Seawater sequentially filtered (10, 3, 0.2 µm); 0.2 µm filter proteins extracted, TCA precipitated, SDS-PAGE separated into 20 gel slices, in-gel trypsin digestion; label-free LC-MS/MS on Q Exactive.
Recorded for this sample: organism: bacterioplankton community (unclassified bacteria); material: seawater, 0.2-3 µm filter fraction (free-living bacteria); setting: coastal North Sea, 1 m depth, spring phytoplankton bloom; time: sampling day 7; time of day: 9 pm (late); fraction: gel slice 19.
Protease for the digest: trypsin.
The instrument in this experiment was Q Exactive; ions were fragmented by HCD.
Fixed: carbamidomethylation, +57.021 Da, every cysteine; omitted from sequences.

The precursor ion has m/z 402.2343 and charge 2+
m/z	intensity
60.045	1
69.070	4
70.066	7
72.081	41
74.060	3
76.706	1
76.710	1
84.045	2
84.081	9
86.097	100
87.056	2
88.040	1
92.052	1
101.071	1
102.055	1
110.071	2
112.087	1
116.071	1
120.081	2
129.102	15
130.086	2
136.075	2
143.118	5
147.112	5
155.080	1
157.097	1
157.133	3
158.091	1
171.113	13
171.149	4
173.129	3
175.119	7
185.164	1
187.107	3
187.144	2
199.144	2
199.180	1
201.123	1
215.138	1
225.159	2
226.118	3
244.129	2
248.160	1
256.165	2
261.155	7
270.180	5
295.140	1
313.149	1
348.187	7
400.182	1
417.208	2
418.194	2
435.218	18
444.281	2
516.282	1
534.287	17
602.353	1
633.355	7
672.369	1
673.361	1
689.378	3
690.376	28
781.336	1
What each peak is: 147.112 [y1], 261.155 [y2], 348.187 [y3], 435.218 [y4], 534.287 [y5], 633.355 [y6], 690.376 [y7], 171.113 [b2], 270.180 [b3], 129.102 [y1-H2O], 130.086 [y1-NH3], 244.129 [y2-NH3], 417.208 [y4-H2O], 418.194 [y4-NH3], 516.282 [y5-H2O], 672.369 [y7-H2O], 143.118 [a2], 157.097 [GV internal], 171.149 [VV-CO internal], 187.107 [VS internal], 199.144 [VV internal], 256.165 [GVV internal], 60.045 [Imm-S], 72.081 [Imm-V], 84.081 [Imm-K-NH3], 86.097 [Imm-L/I], 87.056 [Imm-N]
Sequence: IGVVSSNK
P(correct): 99%
Next best: none in contention
Elemental formula: C34H62N10O12; Theoretical neutral mass: 802.4549 Da; Precursor error: -1.0 ppm; Explained intensity: 81%; Bond coverage: 7 of 7; Precursor neutral mass: 802.454 Da; Order not fixed by the main ion series: none